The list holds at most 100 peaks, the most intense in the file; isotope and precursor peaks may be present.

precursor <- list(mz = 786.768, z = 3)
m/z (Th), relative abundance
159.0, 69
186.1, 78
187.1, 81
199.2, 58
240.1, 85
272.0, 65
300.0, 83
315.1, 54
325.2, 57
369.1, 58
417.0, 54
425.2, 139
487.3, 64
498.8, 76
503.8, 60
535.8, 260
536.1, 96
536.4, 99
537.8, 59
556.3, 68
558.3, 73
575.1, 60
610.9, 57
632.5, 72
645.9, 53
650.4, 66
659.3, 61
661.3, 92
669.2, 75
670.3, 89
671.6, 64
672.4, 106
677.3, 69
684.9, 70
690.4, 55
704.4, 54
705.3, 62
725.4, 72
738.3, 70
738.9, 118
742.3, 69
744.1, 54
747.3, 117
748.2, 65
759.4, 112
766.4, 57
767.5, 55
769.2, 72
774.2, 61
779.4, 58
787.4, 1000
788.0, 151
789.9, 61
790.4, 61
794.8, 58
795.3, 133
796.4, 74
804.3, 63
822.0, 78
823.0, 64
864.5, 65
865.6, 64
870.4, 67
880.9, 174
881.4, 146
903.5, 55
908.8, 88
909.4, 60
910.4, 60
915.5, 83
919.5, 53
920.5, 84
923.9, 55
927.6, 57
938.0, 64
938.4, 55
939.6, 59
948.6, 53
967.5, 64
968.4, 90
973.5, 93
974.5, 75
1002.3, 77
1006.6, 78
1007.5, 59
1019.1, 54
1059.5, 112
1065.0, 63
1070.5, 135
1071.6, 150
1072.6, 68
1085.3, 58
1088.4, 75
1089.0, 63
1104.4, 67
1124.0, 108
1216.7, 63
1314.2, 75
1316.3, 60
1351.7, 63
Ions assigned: 186.1 b3; 425.2 b6; 487.3 y8²⁺; 535.8 y9²⁺; 650.4 y5; 795.3 b10-H2O; 796.4 b10-H2O+i; 822.0 y15²⁺; 870.4 y16²⁺; 967.5 y18²⁺; 973.5 y8; 1070.5 y9; 1104.4 b13; 1351.7 y12
Peptide call: GGAPAAPPPPPPPLAPPLIM[Oxidation]ENLK (90%)
Elemental formula: C110H176N26O29S | Explained intensity: 16% | Cleavages seen: 9 of 23 | Species: Homo sapiens | Neutral mass: 2357.282 Da

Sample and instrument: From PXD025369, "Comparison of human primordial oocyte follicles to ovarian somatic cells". Material from Homo sapiens was analysed. Sample details: clinical group: ovarian surgery patients. The peptides come from proteins digested with trypsin. Tandem mass spectra were obtained on Orbitrap Eclipse by means of HCD fragmentation. The fragment scans are low resolution (about ±0.5 m/z).